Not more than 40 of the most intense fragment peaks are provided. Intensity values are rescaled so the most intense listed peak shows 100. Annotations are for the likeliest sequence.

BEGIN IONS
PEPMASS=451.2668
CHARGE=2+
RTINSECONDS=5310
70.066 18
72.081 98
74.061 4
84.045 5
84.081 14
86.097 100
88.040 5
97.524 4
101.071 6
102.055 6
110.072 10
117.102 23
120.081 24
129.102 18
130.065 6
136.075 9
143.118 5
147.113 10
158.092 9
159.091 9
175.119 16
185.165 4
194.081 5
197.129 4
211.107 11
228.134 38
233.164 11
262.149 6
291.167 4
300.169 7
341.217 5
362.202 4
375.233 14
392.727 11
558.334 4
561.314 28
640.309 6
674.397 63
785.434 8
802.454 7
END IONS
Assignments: 72.081 = immonium V; 84.045 = immonium Q-NH3; 86.097 = immonium L/I; 101.071 = immonium Q; 158.092 = y1-NH3; 159.091 = immonium W; 175.119 = y1; 211.107 = b2-NH3; 228.134 = b2; 262.149 = y2; 300.169 = LW internal; 341.217 = b3; 375.233 = y3; 392.727 = y6-H2O++; 561.314 = y4; 674.397 = y5; 785.434 = y6-NH3; 802.454 = y6
ID: VQLWISR (prob. 99%)
Mods: none
Monoisotopic mass: 900.5181 Da
Precursor error: +1.0 ppm
Share of listed intensity explained: 69%
Bond coverage: 6 of 6
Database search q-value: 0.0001

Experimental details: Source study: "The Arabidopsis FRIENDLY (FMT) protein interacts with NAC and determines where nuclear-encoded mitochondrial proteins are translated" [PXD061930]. The origin of the sample is Arabidopsis thaliana. Conditions of this sample: material: seedlings; time: 8 days growth, 6 h biotin labelling; medium: liquid medium; extract: streptavidin-purified biotinylated proteins, on-bead trypsin digest. Proteolysis was carried out with trypsin. Instrument of acquisition: Q Exactive Plus.